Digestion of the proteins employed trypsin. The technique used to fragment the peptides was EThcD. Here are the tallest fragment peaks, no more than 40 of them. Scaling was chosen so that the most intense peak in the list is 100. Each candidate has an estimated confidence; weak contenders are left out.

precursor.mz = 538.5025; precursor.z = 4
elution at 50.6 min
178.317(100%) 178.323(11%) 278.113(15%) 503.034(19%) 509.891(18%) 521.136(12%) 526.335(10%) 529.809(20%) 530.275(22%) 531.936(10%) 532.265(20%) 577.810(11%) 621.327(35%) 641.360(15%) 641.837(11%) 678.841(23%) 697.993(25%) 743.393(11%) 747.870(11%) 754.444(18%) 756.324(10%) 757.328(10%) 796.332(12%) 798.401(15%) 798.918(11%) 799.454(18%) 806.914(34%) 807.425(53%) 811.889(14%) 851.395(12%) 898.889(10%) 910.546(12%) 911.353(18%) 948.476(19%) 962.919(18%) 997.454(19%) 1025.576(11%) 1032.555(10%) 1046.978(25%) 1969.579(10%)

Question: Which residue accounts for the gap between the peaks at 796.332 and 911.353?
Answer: The two peaks differ by 115.021; this matches aspartate (D), residue mass 115.027.

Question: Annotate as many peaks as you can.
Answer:
509.891 → y12(3+)
796.332 → z6
911.353 → z7 +D
756.324 → z12(2+)
898.889 → z15(2+) +VAD
962.919 → z16(2+) +Q
526.335 → c5
641.360 → c6 +D
754.444 → c7 +L
910.546 → c8 +R
1025.576 → c9 +D
577.810 → c10(2+) +E
621.327 → c11(2+) +S
678.841 → c12(2+) +D
811.889 → c14(2+) +HE
997.454 → c17(2+) +NPC[Carbamidomethyl]
851.395 → b15-H2O(2+)

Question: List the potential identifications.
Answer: LPQVADLRDESDHENPC[Carbamidomethyl]R, 99%

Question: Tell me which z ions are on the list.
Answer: z6, z7, z12, z15 and z16.

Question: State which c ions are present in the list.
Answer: c5, c6, c7, c8, c9, c10, c11, c12, c14 and c17.

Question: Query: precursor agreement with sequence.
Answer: Calculated m/z: 538.5025; error: -0.1 ppm.